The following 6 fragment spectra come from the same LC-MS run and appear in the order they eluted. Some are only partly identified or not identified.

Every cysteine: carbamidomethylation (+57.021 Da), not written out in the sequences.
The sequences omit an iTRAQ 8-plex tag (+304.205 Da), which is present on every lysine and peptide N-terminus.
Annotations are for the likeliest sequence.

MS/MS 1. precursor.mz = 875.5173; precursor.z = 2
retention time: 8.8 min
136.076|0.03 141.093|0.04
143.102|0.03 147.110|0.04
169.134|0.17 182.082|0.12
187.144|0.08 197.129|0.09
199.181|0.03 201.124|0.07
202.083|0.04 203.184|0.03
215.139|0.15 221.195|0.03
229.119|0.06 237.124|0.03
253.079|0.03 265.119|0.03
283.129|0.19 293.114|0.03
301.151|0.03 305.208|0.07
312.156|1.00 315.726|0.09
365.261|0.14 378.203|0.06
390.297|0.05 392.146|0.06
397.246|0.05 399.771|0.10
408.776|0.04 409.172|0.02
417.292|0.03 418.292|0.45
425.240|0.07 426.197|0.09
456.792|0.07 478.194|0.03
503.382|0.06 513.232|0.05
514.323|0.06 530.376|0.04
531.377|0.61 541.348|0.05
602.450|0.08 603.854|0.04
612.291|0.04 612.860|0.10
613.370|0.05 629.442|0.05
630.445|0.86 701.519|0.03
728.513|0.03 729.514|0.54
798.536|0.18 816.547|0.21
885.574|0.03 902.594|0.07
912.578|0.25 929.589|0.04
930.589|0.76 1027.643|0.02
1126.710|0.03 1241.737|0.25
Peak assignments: 182.082 y1+ +Y; 283.129 y2+ +T; 418.292 b1+ +L; 531.377 b2+ +L; 630.445 b3+ +V; 729.514 b4+ +V; 816.547 b5+ +S; 930.589 b6+ +N; 1027.643 b7+ +P; 1126.710 b8+ +V; 1241.737 b9+ +D; 265.119 y2-H2O+; 378.203 y3-H2O+; 798.536 b5-H2O+; 912.578 b6-H2O+; 390.297 a1+; 503.382 a2+; 602.450 a3+; 701.519 a4+; 902.594 a6+; 169.134 internal PV-CO; 187.144 internal LT-CO; 197.129 internal PV; 201.124 internal DI-CO; 202.083 internal SN; 215.139 internal LT; 229.119 internal DI; 301.151 internal VSN; 312.156 internal PVD; 425.240 internal PVDI; 426.197 internal NPVD; 136.076 immonium Y
First choice: LLVVSNPVDILTY (0.75); else IIVVSNPVDILTY (0.20)
Leucine and isoleucine cannot be told apart here.

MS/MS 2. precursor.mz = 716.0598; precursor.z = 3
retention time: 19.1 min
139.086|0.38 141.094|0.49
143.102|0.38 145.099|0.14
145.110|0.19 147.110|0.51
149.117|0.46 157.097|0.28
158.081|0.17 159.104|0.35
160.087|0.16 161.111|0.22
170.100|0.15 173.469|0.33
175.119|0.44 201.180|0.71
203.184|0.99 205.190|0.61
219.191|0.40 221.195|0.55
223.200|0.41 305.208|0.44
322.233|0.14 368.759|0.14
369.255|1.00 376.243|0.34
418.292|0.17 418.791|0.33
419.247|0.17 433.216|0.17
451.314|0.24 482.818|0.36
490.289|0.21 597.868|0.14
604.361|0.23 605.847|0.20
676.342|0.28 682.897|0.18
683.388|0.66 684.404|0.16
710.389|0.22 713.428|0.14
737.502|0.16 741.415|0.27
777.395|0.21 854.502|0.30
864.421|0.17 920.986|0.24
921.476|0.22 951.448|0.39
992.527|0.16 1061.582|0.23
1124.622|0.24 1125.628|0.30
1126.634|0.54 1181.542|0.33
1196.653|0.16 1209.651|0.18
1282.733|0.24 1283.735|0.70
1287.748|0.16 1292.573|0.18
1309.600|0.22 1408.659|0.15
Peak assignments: 175.119 y1+ +R; 433.216 y4+ +GSN; 676.342 y7+ +GSV; 777.395 y8+ +T; 864.421 y9+ +S; 951.448 y10+ +S; 1181.542 y12+ +TE; 1309.600 y13+ +Q; 1408.659 y14+ +V; 737.502 b1+ +K; 369.255 b1++; 418.791 b2++ +V; 482.818 b3++ +Q; 597.868 b5++ +TE; 1292.573 y13-NH3+
First choice: KVQTESSTGSVGSNR at M+1 (0.99)
From protein: Protein pelota homolog (PELO, A0A8D1MBS1)
Protein's organism: Sus scrofa
Order taken from the database: T4-E5, G9-V11, G12-N14

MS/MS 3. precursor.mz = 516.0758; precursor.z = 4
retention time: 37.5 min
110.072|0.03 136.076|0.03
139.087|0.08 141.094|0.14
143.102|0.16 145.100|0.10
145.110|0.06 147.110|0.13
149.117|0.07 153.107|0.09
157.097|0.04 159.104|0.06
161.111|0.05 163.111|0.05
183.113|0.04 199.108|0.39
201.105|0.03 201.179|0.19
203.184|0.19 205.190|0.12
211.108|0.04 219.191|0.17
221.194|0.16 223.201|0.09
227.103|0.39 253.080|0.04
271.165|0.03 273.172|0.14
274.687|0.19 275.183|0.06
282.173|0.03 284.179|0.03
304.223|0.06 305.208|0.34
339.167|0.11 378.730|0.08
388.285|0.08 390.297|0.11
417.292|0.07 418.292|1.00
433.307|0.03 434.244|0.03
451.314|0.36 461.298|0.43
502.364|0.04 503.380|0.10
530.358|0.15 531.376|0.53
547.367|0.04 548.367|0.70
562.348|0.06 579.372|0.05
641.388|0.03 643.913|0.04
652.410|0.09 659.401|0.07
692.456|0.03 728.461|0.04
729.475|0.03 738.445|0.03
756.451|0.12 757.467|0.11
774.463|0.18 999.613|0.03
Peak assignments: 451.314 y1+ +K; 548.367 y2+ +P; 274.687 y2++; 774.463 y4+ +PE; 652.410 y6++ +PK; 418.292 b1+ +L; 531.376 b2+ +L; 757.467 b4+ +PE; 643.913 b6++ +PK; 433.307 y1-H2O+; 530.358 y2-H2O+; 659.401 y3-H2O+; 756.451 y4-H2O+; 378.730 y4-H2O++; 390.297 a1+; 503.380 a2+; 729.475 a4+; 199.108 internal PE-CO; 227.103 internal PE; 305.208 cleaved tag
First choice: LLPEPKPEPK at M+1 (0.99)
Order taken from the database: P3-E4, P5-K6, P7-E8

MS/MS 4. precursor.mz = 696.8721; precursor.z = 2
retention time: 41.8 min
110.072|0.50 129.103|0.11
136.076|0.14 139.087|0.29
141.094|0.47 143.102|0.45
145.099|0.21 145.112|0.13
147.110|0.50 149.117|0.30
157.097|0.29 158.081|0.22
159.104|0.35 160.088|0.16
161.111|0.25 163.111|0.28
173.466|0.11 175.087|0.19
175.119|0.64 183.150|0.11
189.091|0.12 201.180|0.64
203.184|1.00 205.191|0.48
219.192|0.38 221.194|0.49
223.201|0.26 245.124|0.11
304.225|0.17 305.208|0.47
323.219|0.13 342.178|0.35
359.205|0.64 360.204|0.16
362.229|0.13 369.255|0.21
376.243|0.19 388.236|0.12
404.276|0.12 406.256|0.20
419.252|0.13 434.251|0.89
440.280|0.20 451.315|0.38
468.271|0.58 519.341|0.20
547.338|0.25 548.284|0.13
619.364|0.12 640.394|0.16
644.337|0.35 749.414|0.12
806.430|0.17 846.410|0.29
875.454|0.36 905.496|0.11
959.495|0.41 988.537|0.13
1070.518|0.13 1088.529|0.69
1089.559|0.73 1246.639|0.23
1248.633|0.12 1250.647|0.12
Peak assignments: 175.119 y1+ +R; 359.205 y3+ +PS; 644.337 y6+ +GVE; 846.410 y7+ +W[Oxidation]; 959.495 y8+ +I; 434.251 b1+ +E; 547.338 b2+ +I; 749.414 b3+ +W[Oxidation]; 806.430 b4+ +G; 905.496 b5+ +V; 245.124 y2-NH3+; 342.178 y3-NH3+; 406.256 a1+; 519.341 a2+
First choice: EIW[Oxidation]GVEPSR (0.90)
Precursor mass error: -4.0 ppm
Order taken from the database: P7-S8

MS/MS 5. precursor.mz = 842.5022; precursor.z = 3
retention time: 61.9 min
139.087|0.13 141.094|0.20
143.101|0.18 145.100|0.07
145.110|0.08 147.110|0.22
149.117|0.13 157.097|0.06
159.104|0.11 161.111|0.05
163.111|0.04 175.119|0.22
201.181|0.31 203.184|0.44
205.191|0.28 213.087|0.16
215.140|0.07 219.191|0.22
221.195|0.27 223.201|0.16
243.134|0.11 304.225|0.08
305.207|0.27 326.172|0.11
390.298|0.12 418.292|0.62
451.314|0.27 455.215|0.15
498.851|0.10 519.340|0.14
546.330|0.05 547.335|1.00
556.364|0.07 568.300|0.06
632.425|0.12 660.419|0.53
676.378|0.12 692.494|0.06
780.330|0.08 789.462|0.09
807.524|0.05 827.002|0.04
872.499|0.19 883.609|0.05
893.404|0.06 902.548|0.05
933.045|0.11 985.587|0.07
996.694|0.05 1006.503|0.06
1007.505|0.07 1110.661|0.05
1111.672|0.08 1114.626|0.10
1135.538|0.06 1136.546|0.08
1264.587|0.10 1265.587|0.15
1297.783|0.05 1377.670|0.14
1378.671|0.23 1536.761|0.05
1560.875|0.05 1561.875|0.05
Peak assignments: 451.314 y1+ +K; 883.609 y2+ +K; 996.694 y3+ +L; 498.851 y3++; 556.364 y4++ +D; 1297.783 y6+ +AD; 827.002 y9++ +LEL; 933.045 y11++ +PD; 418.292 b1+ +L; 547.335 b2+ +E; 660.419 b3+ +I; 872.499 b5+ +PD; 985.587 b6+ +L; 1114.626 b7+ +E; 390.298 a1+; 519.340 a2+; 632.425 a3+
First choice: LEIPDLELADDLKK at M+1 (0.99)
Order taken from the database: P4-D5, A9-D10

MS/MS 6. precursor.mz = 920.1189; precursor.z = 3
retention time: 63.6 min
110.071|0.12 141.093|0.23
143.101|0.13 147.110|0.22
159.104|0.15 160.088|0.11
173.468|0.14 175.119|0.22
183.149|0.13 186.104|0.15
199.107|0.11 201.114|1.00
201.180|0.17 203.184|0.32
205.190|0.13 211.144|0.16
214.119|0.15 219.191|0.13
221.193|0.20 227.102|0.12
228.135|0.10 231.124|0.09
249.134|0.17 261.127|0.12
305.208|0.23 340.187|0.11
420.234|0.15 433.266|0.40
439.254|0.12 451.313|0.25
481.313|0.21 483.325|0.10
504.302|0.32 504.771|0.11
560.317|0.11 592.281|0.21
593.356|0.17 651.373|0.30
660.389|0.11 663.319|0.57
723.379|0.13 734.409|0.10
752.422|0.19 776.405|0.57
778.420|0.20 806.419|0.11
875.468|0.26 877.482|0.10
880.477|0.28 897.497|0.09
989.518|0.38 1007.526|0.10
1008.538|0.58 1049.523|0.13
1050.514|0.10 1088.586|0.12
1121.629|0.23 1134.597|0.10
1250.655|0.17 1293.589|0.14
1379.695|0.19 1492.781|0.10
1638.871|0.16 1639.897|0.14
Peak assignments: 175.119 y1+ +R; 560.317 y5+; 723.379 y6+ +Y; 420.234 b1+ +D; 592.281 b3+ +GD; 663.319 b4+ +A; 776.405 b5+ +I; 875.468 b6+ +V; 989.518 b7+ +N; 1088.586 b8+ +V; 1293.589 y11-CH4SO+
First choice: DGDAIVNVQAIDEGWM[Oxidation]YGTVQR at M+1 (0.80); else DGDAIVNVQAIDEGW[Oxidation]MYGTVQR at M+1 (0.05)
The doubt is over which residue is modified.

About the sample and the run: Species: Sus scrofa domesticus. Muscle lysed in SDS/urea buffer with PMSF, reduced with TCEP, alkylated with iodoacetamide, trypsin digested, iTRAQ 8-plex labelled, pooled and fractionated; nano-LC-MS/MS on an Orbitrap instrument. Enzyme: trypsin. Instrument and fragmentation method: Orbitrap Fusion, HCD.